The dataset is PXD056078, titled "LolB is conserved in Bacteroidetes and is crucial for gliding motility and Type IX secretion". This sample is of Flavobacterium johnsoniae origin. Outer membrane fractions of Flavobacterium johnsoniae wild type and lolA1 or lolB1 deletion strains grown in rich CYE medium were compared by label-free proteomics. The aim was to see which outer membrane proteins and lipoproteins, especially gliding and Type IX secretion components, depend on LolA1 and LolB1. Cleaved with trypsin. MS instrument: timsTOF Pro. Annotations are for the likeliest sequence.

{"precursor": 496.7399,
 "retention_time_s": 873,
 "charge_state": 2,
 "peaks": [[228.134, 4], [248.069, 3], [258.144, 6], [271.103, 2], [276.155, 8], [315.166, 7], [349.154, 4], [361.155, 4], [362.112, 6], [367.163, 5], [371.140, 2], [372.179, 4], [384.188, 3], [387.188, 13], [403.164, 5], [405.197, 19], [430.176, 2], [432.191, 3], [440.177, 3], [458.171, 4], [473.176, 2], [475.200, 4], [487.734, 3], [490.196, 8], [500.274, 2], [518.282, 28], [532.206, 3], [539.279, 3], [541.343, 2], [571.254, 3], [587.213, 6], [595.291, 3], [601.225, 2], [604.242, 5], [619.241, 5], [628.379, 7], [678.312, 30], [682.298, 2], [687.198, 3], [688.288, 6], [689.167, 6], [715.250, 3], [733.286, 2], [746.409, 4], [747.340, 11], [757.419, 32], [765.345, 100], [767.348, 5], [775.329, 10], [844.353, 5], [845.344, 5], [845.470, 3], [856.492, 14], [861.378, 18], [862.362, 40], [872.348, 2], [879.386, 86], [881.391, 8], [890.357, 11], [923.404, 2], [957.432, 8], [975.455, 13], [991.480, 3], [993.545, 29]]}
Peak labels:
- 276.155: y2 +EK
- 405.197: y3 +E
- 518.282: y4 +L
- 678.312: y5 +C(+57.02)
- 765.345: y6 +S
- 879.386: y7 +N
- 228.134: b2 +LN
- 315.166: b3 +S
- 475.200: b4 +C(+57.02)
- 258.144: y2-H2O
- 387.188: y3-H2O
- 500.274: y4-H2O
- 747.340: y6-H2O
- 861.378: y7-H2O
- 862.362: y7-NH3
- 458.171: b4-NH3
- 571.254: b5-NH3
- 487.734: prec-H2O++
- 248.069: internal SC(+57.02)
- 361.155: internal SC(+57.02)L
- 362.112: internal NSC(+57.02)
- 372.179: internal LEE
- 403.164: internal C(+57.02)LE
- 490.196: internal SC(+57.02)LE
- 532.206: internal C(+57.02)LEE
Likeliest peptide: LNSC(+57.02)LEEK, 0.99
Intensity explained: 64%
Backbone bonds with an ion: 6 of 7
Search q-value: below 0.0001